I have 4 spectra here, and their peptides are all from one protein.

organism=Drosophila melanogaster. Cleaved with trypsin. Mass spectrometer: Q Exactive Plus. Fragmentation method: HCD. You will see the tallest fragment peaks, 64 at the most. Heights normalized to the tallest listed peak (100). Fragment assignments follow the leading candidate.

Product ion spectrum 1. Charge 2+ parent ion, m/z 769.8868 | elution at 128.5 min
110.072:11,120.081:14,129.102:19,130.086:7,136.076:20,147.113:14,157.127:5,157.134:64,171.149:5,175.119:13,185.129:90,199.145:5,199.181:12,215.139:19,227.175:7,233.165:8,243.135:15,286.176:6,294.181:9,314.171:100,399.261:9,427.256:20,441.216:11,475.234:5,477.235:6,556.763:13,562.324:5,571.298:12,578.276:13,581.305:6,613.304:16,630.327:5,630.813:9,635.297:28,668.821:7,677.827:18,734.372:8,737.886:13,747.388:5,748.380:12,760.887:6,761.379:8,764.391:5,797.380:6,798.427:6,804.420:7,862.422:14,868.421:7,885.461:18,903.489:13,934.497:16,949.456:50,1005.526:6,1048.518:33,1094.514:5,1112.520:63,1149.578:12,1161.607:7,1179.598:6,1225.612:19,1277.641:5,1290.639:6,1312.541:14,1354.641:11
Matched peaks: 147.113 [y1], 294.181 [y2], 441.216 [y3], 578.276 [y4], 635.297 [y5], 748.380 [y6], 862.422 [y7], 949.456 [y8], 475.234 [y8++], 1112.520 [y9], 556.763 [y9++], 1225.612 [y10], 613.304 [y10++], 1354.641 [y11], 677.827 [y11++], 734.372 [y12++], 185.129 [b2], 314.171 [b3], 427.256 [b4], 129.102 [y1-H2O], 130.086 [y1-NH3], 571.298 [y5-CH4SO], 798.427 [y7-CH4SO], 885.461 [y8-CH4SO], 1048.518 [y9-CH4SO], 1094.514 [y9-H2O], 1161.607 [y10-CH4SO], 581.305 [y10-CH4SO++], 1290.639 [y11-CH4SO], 668.821 [y11-H2O++], 157.134 [a2], 286.176 [a3], 399.261 [a4], 737.886 [p-CH4SO++], 760.887 [p-H2O++], 761.379 [p-NH3++], 215.139 [internal LE-CO], 243.135 [internal LE], 110.072 [imm H], 120.081 [imm F], 136.076 [imm Y]
Peptide call: ALEIYSNIGHM[+15.9949]FK
Conf.: 99%

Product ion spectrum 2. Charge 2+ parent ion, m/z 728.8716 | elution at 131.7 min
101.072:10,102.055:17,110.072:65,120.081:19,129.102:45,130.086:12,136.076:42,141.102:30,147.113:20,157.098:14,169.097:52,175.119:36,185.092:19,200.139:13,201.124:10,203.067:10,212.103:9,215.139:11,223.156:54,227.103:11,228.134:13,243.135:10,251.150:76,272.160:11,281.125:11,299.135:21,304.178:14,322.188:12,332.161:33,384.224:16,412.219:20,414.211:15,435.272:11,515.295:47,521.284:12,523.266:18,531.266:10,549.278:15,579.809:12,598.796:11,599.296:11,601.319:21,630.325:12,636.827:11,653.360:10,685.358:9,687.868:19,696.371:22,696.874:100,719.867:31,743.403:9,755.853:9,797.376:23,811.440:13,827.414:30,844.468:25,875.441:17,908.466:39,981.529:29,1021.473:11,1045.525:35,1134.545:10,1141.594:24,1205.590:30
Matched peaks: 175.119 [y1], 908.466 [y7], 1045.525 [y8], 523.266 [y8++], 579.809 [y9++], 636.827 [y10++], 685.358 [y11++], 185.092 [b2], 299.135 [b3], 412.219 [b4], 549.278 [b5], 844.468 [y7-CH4SO], 981.529 [y8-CH4SO], 653.360 [y11-CH4SO++], 281.125 [b3-H2O], 531.266 [b5-H2O], 157.098 [a2], 384.224 [a4], 521.284 [a5], 696.874 [p-CH4SO++], 719.867 [p-H2O++], 110.072 [imm H]
Peptide call: SPNLHSLM[+15.9949]WSIR
Conf.: 99%
Looks chimeric with: GRPEEIDPSTC[+125.0477]EIDPVSGR (3+, m/z 728.00): 515.295 [y5], 630.325 [y6], 743.403 [y7], 797.376 [b7]

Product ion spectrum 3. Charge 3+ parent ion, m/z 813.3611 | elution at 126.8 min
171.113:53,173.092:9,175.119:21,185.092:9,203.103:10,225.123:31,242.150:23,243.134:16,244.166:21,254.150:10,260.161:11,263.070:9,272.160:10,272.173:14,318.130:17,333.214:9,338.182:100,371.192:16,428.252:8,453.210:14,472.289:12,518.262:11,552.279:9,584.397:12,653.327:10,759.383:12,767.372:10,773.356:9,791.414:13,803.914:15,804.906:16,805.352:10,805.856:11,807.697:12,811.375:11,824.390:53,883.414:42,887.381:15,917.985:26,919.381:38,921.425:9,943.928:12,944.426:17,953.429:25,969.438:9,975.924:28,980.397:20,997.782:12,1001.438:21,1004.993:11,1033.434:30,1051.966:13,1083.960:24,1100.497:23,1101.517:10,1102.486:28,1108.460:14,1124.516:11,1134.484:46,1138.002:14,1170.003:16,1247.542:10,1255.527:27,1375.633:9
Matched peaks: 175.119 [y1], 338.182 [y2], 453.210 [y3], 552.279 [y4], 653.327 [y5], 767.372 [y6], 824.390 [y7], 953.429 [y8], 1100.497 [y9], 1247.542 [y10], 1375.633 [y11], 805.352 [y13++], 919.381 [y14++], 975.924 [y15++], 1033.434 [y16++], 1083.960 [y17++], 1134.484 [y18++], 1170.003 [y19++], 171.113 [b2], 272.160 [b3], 773.356 [y13-CH4SO++], 887.381 [y14-CH4SO++], 943.928 [y15-CH4SO++], 1001.438 [y16-CH4SO++], 1051.966 [y17-CH4SO++], 1102.486 [y18-CH4SO++], 1138.002 [y19-CH4SO++], 254.150 [b3-H2O], 244.166 [a3], 173.092 [internal AT], 185.092 [internal TT-H2O], 203.103 [internal TT], 318.130 [internal TTD], 805.856 [y13++ isotope], 944.426 [y15-CH4SO++ isotope]
Peptide call: VATTDLC[+125.0477]SM[+15.9949]KM[+15.9949]FEGNTVDYR
Conf.: 99%

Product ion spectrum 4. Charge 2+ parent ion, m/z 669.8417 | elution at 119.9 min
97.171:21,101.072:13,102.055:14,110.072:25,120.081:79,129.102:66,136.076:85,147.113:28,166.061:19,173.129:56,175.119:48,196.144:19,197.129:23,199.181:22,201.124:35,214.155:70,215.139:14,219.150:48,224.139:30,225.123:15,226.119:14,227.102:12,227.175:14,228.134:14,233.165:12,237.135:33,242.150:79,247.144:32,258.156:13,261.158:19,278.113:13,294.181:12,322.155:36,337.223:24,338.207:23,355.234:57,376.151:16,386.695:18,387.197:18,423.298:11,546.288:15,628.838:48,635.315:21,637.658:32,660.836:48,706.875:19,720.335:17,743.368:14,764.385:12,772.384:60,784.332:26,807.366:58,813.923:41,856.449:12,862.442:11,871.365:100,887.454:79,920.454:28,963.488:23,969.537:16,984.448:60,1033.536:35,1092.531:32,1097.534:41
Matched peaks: 175.119 [y1], 322.155 [y2], 784.332 [y6], 871.365 [y7], 984.448 [y8], 1097.534 [y9], 242.150 [b2], 355.234 [b3], 258.156 [y2-CH4SO], 720.335 [y6-CH4SO], 807.366 [y7-CH4SO], 920.454 [y8-CH4SO], 1033.536 [y9-CH4SO], 224.139 [b2-H2O], 225.123 [b2-NH3], 337.223 [b3-H2O], 338.207 [b3-NH3], 772.384 [b7-NH3], 101.072 [a1], 214.155 [a2], 660.836 [p-H2O++], 376.151 [internal M[+15.9949]LD]
Peptide call: QLLISSM[+15.9949]LDM[+15.9949]R
Conf.: 99%

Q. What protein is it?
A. Protein purity of essence (poe, Q9VLT5).